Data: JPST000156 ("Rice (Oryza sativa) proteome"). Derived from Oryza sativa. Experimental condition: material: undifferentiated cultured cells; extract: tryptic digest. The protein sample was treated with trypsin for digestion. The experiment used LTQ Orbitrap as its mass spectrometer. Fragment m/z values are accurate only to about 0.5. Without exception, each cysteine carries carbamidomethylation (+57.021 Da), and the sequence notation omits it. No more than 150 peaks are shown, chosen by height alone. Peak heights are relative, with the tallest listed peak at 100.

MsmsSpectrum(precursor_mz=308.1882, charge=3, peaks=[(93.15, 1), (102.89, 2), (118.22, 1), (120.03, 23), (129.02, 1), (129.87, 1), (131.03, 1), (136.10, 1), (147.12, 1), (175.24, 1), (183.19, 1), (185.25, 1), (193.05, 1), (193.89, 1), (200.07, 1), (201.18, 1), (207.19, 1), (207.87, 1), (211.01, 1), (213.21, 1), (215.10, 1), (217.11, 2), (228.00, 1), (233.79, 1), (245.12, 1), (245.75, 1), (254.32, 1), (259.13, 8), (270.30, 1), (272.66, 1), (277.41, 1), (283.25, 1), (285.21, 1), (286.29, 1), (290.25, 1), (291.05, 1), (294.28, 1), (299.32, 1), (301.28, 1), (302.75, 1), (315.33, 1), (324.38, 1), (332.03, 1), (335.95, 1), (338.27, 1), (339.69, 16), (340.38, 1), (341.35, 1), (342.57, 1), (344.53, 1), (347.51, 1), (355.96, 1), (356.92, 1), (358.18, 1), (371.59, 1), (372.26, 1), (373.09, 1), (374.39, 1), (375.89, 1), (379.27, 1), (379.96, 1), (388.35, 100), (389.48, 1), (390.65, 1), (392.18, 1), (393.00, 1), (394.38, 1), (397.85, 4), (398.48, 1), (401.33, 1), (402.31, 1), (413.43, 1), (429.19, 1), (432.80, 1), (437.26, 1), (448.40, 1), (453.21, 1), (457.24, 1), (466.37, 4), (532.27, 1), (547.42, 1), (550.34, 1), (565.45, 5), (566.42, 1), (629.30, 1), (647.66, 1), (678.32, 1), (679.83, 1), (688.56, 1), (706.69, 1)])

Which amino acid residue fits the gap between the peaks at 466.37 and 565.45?
Measured gap 99.08 versus residue mass 99.07: a match to valine (V).

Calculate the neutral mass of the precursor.
921.543 Da. Working: subtract the proton mass 1.00728 from the m/z, then multiply by 3.

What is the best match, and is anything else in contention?
FPLVYRK
Certainty: confident

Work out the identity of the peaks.
y3: 466.37
y4: 565.45
y5 2+: 339.69
y6 2+: 388.35
y6 3+: 259.13
F immonium: 120.03
y4 M+1: 566.42

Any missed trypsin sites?
Yes; the enzyme missed 1, after R6.

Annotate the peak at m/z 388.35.
The peak at m/z 388.35 is assigned to y6 2+, which represents the last 6 residues (PLVYRK), charge 2+.

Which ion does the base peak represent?
The peak at m/z 388.35 is the ion y6 2+, which here means the last 6 residues (PLVYRK), charge 2+.

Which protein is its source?
Large ribosomal subunit protein eL20 (RPL18A, Q943F3), residues 151 to 157; the same sequence is also encoded elsewhere (other genes: 4).